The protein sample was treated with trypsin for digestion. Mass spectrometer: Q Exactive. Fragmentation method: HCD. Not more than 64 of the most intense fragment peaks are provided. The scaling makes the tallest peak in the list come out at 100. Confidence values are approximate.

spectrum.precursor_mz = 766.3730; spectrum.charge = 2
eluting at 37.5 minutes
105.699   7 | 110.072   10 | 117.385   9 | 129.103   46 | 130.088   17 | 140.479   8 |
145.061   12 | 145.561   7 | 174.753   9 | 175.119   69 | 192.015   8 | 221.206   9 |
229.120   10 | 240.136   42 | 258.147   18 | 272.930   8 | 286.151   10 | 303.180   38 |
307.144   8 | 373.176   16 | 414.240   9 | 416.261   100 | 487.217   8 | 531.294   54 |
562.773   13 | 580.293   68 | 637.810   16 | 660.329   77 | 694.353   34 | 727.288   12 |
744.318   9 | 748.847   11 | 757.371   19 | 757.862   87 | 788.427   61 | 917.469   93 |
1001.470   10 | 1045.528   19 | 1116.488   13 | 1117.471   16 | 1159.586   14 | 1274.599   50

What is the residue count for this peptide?
It has 13 residues.

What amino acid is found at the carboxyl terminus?
Arginine (R).

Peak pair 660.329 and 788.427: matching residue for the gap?
With a residue mass of 128.095, lysine (K) matches the gap of 128.098.

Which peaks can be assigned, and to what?
  175.119 y1
  303.180 y2
  416.261 y3
  531.294 y4
  660.329 y5
  788.427 y6
  917.469 y7
  1045.528 y8
  1159.586 y9
  580.293 y9 2+
  1274.599 y10
  637.810 y10 2+
  694.353 y11 2+
  145.061 b2
  258.147 b3
  373.176 b4
  487.217 b5
  744.318 b7
  1001.470 b9
  1116.488 b10
  286.151 y2-NH3
  240.136 b3-H2O
  727.288 b7-NH3
  757.371 parent-H2O 2+
  757.862 parent-NH3 2+
  229.120 int LD

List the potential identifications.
{"GSLDNQEKEDIQR": 0.99}

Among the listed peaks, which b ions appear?
b2, b3, b4, b5, b7, b9 and b10.

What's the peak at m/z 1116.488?
m/z 1116.488 represents b10, namely the first 10 residues (GSLDNQEKED), charge 1+.

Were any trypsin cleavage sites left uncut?
The peptide has 1, after K8.

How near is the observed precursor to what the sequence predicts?
The deviation from the calculated m/z of 766.3710 is +2.6 ppm.